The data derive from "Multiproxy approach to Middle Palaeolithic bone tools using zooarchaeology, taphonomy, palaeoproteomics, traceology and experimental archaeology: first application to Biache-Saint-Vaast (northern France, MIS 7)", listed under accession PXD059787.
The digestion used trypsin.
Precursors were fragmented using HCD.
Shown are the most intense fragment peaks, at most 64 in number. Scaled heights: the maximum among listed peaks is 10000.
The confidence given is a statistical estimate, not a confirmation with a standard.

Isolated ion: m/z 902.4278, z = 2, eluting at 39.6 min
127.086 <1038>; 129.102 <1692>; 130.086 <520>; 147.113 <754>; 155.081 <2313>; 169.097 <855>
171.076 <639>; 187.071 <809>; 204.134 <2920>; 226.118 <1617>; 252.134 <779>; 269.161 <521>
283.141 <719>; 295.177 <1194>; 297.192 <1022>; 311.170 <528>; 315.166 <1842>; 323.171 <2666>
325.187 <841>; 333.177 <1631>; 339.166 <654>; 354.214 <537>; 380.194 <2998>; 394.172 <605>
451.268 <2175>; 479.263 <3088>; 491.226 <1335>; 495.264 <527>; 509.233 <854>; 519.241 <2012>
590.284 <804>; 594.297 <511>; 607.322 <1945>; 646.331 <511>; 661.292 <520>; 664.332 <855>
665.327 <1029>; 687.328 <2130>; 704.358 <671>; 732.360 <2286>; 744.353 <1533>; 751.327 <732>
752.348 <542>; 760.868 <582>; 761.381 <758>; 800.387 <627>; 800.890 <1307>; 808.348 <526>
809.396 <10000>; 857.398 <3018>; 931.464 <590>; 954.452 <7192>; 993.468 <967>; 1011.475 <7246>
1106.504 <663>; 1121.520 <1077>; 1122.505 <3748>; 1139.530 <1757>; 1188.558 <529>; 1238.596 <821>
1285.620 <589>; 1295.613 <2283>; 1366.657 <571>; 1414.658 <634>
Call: GEPGAVGPQGPPGPSGEEGK
Chance of being right: 0.40
Could also be: GEPGAVGQPGPPGPSGEEGK, 0.35; something else, 0.25
The order of two neighbouring residues is in doubt.
Annotated peaks (first sequence):
PG-CO internal: 127.086
y1-H2O: 129.102
y1-NH3: 130.086
y1: 147.113
PG internal: 155.081
b2: 187.071
y2: 204.134
PQ internal: 226.118
GPP internal: 252.134
GPQ internal: 283.141
y3-H2O: 315.166
PGAV internal: 325.187
y3: 333.177
PGPS internal: 339.166
PQGP internal: 380.194
b5-H2O: 394.172
PGAVGP internal: 479.263
y5: 519.241
b8: 665.327
y16++: 732.360
y17++: 760.868
y18-H2O++: 800.387
y18-NH3++: 800.890
y18++: 809.396
y9: 857.398
y10: 954.452
y11-H2O: 993.468
y11: 1011.475
y12-H2O: 1121.520
y12-NH3: 1122.505
y12: 1139.530
b15: 1285.620